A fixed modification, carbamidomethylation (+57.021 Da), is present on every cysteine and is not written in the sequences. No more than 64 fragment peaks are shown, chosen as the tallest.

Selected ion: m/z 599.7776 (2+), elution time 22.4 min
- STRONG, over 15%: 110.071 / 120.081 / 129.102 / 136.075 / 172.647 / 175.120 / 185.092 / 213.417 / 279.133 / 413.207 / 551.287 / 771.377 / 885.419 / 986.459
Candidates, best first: {"DPTNGYYNVR": 0.99}
Modified residues: none
Monoisotopic mass: 1197.5415 Da
Explained intensity: 54%
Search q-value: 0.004
Source protein: Kin of IRRE-like protein 1 (KIRREL1, Q96J84)
Protein positions: 600-609
Organism: Homo sapiens
Neutral mass: 1197.541 Da
Explained peaks:
136.075,immonium Y
175.120,y1
185.092,a2
551.287,y4
771.377,y6
885.419,y7
986.459,y8

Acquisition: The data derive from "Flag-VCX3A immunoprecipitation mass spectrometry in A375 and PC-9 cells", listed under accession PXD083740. This one is from Homo sapiens. Sample details: material: nuclear extract; genotype: doxycycline-inducible 3xFlag-VCX3A; extract: anti-Flag immunoprecipitate. The digestion used trypsin. Note that the data were acquired on Q Exactive HF with HCD fragmentation.